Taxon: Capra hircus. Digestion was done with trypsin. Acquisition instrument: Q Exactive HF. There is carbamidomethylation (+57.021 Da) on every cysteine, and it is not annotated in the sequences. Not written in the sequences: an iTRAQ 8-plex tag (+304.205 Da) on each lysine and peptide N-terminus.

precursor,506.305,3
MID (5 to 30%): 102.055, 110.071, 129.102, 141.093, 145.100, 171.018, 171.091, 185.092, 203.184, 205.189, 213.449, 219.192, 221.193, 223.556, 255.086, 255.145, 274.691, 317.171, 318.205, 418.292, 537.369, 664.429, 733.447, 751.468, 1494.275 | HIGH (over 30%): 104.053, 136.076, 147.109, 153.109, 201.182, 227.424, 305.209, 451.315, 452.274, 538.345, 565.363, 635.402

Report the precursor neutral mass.
Multiplying (m/z − 1.00728) by 3 gives a neutral mass of 1515.893 Da.

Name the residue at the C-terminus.
Lysine, i.e. K.

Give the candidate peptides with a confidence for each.
FLVSMPSK (99%)

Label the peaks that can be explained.
b1 452.274; b2 565.363; imm M 104.053; y1 451.315; y2 538.345; y3 635.402; whole tag 305.209; b3 664.429; b4-H2O 733.447; internal-PS 185.092; y3++ 318.205; b4 751.468; a2 537.369

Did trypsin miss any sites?
No, none.

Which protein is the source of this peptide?
Probable RNA-binding protein EIF1AD (EIF1AD, A0A8C2R0G5), residues 98 to 105.

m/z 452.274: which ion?
m/z 452.274 is labelled b1, which refers to the first residue (F), charge 1+.